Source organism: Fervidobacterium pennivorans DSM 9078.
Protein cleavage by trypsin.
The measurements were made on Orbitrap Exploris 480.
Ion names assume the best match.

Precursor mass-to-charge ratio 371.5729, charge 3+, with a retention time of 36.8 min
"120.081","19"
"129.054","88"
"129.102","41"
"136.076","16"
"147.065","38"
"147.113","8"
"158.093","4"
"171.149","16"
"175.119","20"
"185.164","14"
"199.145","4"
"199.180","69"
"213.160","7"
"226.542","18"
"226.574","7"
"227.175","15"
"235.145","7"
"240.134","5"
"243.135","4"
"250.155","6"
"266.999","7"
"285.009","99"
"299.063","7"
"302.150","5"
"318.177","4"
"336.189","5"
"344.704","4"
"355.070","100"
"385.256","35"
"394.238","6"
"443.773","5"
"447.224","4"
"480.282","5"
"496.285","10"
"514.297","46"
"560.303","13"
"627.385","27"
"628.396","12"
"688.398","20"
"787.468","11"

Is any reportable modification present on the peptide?
Nope.

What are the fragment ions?
147.113,y(1) +K
318.177,y(3) +NG
447.224,y(4) +E
560.303,y(5) +L
688.398,y(6) +K
344.704,y(6)^2+
787.468,y(7) +V
394.238,y(7)^2+
443.773,y(8)^2+ +V
227.175,b(2) +II
129.102,y(1)-H2O
336.189,y(6)-NH3^2+
199.180,a(2)

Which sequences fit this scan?
IIVVKLENGK, probability 0.99